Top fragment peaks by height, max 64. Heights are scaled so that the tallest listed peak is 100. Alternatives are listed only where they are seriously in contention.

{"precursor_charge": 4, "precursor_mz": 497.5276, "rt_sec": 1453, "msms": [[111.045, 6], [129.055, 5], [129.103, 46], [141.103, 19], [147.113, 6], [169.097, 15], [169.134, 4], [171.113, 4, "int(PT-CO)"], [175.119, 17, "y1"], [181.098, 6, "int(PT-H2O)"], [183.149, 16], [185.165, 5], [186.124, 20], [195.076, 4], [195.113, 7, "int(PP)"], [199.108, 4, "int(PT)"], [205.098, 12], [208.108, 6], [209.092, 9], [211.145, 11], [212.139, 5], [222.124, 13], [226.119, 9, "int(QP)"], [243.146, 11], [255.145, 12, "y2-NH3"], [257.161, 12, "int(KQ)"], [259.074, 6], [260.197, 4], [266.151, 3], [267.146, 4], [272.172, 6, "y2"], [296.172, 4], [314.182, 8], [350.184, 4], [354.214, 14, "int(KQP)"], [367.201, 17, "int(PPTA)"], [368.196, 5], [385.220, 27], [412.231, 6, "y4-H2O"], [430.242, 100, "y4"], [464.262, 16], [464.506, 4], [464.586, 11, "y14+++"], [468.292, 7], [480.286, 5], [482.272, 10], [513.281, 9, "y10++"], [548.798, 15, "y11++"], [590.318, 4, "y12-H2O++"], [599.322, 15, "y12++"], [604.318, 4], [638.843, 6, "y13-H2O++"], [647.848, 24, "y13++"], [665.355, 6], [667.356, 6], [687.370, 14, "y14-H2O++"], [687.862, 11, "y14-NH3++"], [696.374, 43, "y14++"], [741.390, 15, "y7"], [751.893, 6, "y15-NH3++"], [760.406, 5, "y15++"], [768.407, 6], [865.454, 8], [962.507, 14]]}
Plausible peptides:
#1 (ac)-LLAKQPPTAAGRPVDASPR (prob. 0.90)
Molecular formula: C87H147N27O26; Precursor mass error: -9.9 ppm; Matched intensity: 52%; Cleavages seen: 10 of 18; Source protein: Cytoplasmic dynein 1 light intermediate chain 1 (DYNC1LI1, Q9Y6G9); Location: 382-400; Organism: Homo sapiens; Observed mass: 1986.081 Da; Residues the ladder does not order: L1-K4, A10-R12, P13-D15, A16-S17

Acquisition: The sample comes from Homo sapiens. Fragmentation was done with HCD.